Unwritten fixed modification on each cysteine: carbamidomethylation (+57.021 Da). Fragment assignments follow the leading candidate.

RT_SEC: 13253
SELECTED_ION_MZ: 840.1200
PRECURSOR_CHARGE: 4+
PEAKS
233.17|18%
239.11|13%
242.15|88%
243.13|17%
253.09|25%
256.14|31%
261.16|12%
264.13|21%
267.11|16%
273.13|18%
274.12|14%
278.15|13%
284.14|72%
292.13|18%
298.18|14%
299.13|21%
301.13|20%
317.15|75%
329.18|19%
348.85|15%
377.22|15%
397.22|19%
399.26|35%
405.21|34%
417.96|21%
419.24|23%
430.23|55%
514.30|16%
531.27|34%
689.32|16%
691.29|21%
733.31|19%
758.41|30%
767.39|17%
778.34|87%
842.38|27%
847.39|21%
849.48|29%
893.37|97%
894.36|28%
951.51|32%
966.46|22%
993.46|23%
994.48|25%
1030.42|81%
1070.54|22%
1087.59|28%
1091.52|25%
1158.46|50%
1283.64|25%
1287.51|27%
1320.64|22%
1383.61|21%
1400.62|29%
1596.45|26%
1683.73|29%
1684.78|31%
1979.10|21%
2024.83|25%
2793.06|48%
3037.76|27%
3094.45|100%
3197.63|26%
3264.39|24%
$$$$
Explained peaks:
m/z 531.27: y4
m/z 691.29: y5
m/z 778.34: y6
m/z 893.37: y7
m/z 1030.42: y8
m/z 1158.46: y9
m/z 1287.51: y10
m/z 1400.62: y11
m/z 1683.73: y13
m/z 842.38: y13++
m/z 733.31: b6
m/z 993.46: b8
m/z 1091.52: b18-H2O++
m/z 397.22: internal PWL
Possible identities:
- [Gln->pyro-Glu]-QLPCNHLFHDGCIVPWLEQHDSCPVCR (good)
Chemical formula: C145H213N43O42S4
Error: -6.8 ppm
Explained intensity: 29%
Species: Homo sapiens
Measured neutral mass: 3356.451 Da

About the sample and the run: Sample origin: Homo sapiens. Experimental condition: method: SILAC spike-in standard, Q Exactive LC-MS/MS. Protease for the digest: trypsin. Fragmentation mode: HCD.